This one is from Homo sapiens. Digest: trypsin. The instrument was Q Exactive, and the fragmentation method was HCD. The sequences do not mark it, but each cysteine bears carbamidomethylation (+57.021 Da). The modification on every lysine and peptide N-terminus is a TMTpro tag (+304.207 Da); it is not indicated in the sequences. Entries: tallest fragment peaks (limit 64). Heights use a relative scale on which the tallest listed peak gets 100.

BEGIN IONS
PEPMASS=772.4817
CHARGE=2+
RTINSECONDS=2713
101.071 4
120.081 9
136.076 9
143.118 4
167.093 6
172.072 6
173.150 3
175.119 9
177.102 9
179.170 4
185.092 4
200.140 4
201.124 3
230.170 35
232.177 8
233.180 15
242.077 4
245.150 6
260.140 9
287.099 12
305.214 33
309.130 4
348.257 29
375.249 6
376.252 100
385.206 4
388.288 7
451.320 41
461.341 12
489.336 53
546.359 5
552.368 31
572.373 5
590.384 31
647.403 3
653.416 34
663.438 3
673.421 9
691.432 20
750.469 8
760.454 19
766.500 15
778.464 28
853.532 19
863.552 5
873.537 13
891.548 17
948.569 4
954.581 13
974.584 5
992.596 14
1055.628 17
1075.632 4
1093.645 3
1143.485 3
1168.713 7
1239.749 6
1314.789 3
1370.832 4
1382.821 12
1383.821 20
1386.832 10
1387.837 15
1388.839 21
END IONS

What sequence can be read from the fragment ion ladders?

The neutral mass calculated from the precursor m/z 772.4817 and charge 2+ is 1542.949 Da.

y ions: C-terminus first, starting mass water plus a proton (19.018):
y1 451.320: +432.302 = K(+304.21)
y2 552.368: +101.048 = T
y3 653.416: +101.048 = T
y4 766.500: +113.084 = L/I
y5 853.532: +87.032 = S
y6 954.581: +101.049 = T
y7 1055.628: +101.047 = T
y8 1168.713: +113.085 = L/I
Remaining mass between the last y ion and MH+: 375.24 = A with the terminal +304.21

b ladder, read from the N-terminal end, beginning with a proton (1.007):
b1 376.252: +375.245 = A with the terminal +304.21
b2 489.336: +113.084 = L/I
b3 590.384: +101.048 = T
b4 691.432: +101.048 = T
b5 778.464: +87.032 = S
b6 891.548: +113.084 = L/I
b7 992.596: +101.048 = T
b8 1093.645: +101.049 = T
From the end of the b ladder to the whole peptide (MH+, less water): 432.30 = K(+304.21)

The peptide in the match is AITTSLTTK, at 1542.948 Da by calculation. Telling L from I takes more than these masses.

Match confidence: 0.99
Assigned peaks:
* 201.124 = internal SL
* 305.214 = tag ion
* 348.257 = a1
* 376.252 = b1
* 451.320 = y1
* 461.341 = a2
* 489.336 = b2
* 552.368 = y2
* 572.373 = b3-H2O
* 590.384 = b3
* 653.416 = y3
* 663.438 = a4
* 673.421 = b4-H2O
* 691.432 = b4
* 750.469 = a5
* 760.454 = b5-H2O
* 766.500 = y4
* 778.464 = b5
* 853.532 = y5
* 863.552 = a6
* 873.537 = b6-H2O
* 891.548 = b6
* 954.581 = y6
* 974.584 = b7-H2O
* 992.596 = b7
* 1055.628 = y7
* 1075.632 = b8-H2O
* 1093.645 = b8
* 1168.713 = y8